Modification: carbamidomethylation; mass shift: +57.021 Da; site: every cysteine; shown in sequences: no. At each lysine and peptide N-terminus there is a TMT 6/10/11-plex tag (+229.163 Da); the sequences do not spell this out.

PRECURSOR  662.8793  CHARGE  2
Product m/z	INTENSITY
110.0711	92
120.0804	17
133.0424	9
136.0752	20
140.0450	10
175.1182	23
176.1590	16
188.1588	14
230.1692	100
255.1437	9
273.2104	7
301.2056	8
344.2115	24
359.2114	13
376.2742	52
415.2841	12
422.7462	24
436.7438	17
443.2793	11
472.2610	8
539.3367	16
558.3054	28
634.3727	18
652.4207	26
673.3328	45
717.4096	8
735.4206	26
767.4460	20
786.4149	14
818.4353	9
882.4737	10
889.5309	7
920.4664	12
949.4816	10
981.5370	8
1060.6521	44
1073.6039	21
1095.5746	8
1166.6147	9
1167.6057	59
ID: NVDDLYK
Confidence in the match: 0.99
Modifications: only the fixed ones
Molecular formula: C54[13C]8H99N11[15N]2O18
Calculated monoisotopic mass: 1323.7440 Da
Precursor mass error: +0.0 ppm
Explained intensity: 45%
Cleavages seen: 6 of 6
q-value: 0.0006
From protein: Nucleolar protein 58 (NEMVEDRAFT_v1g238448, A7RI45)
Precursor neutral mass: 1323.744 Da
Order taken from the database: none
Ions assigned: 230.1692 cleaved tag, 376.2742 y1, 673.3328 b4, 558.3054 b3, 652.4207 y3, 344.2115 b1, 136.0752 imm. Y, 767.4460 y4, 539.3367 y2, 786.4149 b5, 415.2841 a2, 443.2793 b2, 949.4816 b6, 882.4737 y5, 981.5370 y6

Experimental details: Sample species: Nematostella vectensis. Sample conditions: material: decellularized mesoglea (extracellular matrix). The protein sample was treated with trypsin for digestion. Spectra were acquired on Q Exactive.